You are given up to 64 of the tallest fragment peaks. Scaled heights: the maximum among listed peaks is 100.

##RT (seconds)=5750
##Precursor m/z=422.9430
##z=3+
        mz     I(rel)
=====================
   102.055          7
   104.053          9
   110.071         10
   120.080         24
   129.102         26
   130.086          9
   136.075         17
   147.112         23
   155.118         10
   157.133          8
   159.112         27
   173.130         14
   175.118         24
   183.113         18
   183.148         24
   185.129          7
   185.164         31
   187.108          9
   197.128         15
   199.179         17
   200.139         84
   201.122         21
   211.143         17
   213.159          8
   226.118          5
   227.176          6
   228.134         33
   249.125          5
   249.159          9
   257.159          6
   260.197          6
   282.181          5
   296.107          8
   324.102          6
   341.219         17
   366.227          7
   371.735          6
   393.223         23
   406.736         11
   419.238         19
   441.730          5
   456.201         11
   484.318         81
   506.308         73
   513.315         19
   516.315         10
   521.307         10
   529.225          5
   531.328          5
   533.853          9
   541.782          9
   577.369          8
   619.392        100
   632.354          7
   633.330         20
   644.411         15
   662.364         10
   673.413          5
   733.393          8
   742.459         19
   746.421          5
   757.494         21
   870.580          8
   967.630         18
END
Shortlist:
1. LSVPIIKDIIR | 99%
Matched intensity: 23%; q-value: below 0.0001
Identified fragments:
  175.118 y1
  516.315 y4
  644.411 y5
  757.494 y6
  870.580 y7
  967.630 y8
  484.318 y8^2
  533.853 y9^2
  577.369 y10^2
  201.122 b2
  183.113 b2-H2O
  282.181 b3-H2O
  173.130 a2
Apparently also in the isolation window: NLILFAR [z=2] - b2 228.134, b3 341.219, y3 393.223, y4 506.308, y5 619.392

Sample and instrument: Protease for the digest: trypsin. Fragment spectra were generated by HCD and measured on Orbitrap Exploris 480.